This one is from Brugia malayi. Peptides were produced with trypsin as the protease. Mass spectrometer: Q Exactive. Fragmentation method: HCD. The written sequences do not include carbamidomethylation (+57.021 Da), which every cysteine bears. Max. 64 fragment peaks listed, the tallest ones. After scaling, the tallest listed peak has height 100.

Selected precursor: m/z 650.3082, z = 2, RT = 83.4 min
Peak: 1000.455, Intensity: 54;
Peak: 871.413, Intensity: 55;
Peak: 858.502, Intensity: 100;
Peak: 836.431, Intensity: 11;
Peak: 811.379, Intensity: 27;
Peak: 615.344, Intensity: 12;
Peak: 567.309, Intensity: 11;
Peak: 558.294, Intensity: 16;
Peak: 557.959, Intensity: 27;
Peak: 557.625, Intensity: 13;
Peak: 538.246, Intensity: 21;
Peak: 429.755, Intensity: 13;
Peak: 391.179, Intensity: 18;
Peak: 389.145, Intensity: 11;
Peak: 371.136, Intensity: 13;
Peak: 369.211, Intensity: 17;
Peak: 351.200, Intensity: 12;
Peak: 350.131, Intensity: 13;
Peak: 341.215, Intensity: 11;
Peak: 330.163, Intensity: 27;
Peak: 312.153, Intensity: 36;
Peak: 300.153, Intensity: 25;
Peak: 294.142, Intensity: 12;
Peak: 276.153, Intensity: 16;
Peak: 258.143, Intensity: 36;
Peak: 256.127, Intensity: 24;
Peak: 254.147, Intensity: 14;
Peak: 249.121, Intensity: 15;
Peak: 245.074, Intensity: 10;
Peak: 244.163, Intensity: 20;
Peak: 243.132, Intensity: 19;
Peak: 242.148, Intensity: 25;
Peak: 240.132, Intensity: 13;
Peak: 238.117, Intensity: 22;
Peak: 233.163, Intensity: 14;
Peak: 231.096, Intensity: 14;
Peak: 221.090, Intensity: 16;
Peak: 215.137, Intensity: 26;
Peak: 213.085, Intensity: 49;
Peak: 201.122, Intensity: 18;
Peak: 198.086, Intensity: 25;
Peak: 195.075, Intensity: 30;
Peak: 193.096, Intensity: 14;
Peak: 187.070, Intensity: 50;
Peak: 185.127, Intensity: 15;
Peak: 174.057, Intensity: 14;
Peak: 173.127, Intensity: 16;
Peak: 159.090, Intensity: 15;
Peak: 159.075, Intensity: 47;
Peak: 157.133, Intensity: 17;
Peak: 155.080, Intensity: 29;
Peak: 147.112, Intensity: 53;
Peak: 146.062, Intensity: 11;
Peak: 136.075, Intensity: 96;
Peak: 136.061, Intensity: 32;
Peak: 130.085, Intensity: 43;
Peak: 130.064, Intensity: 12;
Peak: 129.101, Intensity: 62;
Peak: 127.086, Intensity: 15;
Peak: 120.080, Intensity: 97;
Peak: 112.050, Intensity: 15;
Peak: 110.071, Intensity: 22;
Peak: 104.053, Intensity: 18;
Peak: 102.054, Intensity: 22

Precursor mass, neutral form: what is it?
The calculation (m/z − 1.00728) × 2 returns 1298.602 Da.

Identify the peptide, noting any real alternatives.
1. DAIEGYLFDEK (0.99)

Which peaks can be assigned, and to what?
Imm-F at 120.080, Imm-Y at 136.075, y_1-H2O at 129.101, y_7 at 871.413, y_8 at 1000.455, y_1 at 147.112, b_2 at 187.070, a_2 at 159.075, y_1-NH3 at 130.085, y_2-H2O at 258.143, b_3 at 300.153, Imm-E at 102.054, y_4 at 538.246, y_3 at 391.179, y_2 at 276.153, EGY internal at 350.131

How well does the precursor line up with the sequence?
Referenced to the computed m/z of 650.3088, the error is -0.9 ppm.

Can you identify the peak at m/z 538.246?
The annotation at m/z 538.246 is y_4, which stands for the last 4 residues (FDEK), charge 1+.

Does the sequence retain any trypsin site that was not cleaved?
There are none.